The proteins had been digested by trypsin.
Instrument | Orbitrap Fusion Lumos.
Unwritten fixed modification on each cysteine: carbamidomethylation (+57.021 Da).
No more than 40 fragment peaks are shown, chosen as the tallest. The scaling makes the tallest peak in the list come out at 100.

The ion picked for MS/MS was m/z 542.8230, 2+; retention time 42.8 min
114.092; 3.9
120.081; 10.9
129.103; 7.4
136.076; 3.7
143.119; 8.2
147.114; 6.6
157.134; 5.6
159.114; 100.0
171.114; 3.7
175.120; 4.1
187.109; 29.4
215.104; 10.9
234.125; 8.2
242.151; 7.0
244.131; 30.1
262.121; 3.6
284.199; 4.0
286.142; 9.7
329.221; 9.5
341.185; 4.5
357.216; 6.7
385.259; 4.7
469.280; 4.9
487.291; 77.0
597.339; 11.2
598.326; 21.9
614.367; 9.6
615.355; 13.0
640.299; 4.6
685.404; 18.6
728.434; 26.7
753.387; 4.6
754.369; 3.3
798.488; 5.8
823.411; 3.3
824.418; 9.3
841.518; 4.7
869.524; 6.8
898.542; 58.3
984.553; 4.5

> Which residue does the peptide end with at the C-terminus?
K, lysine.

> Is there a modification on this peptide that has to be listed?
No.

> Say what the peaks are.
147.114 -> y1, 487.291 -> y5, 615.355 -> y6, 728.434 -> y7, 841.518 -> y8, 898.542 -> y9, 187.109 -> b2, 244.131 -> b3, 357.216 -> b4, 129.103 -> y1-H2O, 469.280 -> y5-H2O, 597.339 -> y6-H2O, 598.326 -> y6-NH3, 159.114 -> a2, 329.221 -> a4, 143.119 -> internal GL-CO, 171.114 -> internal GL, 242.151 -> internal IQ, 284.199 -> internal GLI, 341.185 -> internal PGSV

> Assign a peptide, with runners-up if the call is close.
SVGLIQPGSVK, 99%

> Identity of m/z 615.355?
Identity of m/z 615.355: y6 - the last 6 residues (QPGSVK), charge 1+.